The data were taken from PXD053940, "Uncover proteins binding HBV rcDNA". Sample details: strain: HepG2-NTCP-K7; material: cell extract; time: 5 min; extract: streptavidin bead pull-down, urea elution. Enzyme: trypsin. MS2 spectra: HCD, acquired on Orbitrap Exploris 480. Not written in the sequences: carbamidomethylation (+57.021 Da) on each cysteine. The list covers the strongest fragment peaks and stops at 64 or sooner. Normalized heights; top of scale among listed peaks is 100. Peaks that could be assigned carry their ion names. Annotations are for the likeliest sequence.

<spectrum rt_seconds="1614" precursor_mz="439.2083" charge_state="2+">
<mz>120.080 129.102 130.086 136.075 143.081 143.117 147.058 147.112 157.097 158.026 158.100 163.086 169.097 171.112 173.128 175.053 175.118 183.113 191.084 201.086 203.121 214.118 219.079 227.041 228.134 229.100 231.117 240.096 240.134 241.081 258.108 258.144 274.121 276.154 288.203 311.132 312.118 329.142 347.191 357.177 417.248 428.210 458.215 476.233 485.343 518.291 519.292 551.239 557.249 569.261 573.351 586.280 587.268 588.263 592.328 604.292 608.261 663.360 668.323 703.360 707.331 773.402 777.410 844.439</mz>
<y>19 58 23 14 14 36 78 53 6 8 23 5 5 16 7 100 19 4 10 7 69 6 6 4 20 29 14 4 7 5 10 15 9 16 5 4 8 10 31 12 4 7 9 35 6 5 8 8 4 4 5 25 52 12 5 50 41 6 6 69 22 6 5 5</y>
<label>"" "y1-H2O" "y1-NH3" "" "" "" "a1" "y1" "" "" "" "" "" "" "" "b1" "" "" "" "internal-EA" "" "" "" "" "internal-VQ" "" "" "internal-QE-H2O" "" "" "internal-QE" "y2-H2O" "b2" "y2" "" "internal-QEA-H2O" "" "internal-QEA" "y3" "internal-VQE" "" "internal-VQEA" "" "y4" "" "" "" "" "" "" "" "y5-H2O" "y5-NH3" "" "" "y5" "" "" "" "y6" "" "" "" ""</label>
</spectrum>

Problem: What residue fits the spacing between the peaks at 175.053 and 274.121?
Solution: The interval measures 99.068 and matches valine (V), residue mass 99.068.

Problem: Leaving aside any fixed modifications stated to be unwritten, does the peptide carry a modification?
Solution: Yes (carbamylation on the N-terminus).

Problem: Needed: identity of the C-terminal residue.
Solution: K, that is, lysine.

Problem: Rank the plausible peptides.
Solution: (+43.01)-MVQEAEK, probability 90%

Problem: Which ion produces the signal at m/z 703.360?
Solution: m/z 703.360 is assigned as y6, that is, the last 6 residues (VQEAEK), charge 1+.

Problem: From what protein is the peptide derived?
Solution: Heat shock cognate 71 kDa protein (HSPA8, P11142), residues 518 to 524; number of other genes with the same peptide: 1.

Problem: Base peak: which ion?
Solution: m/z 175.053 is due to b1, that is, the first residue (M), charge 1+.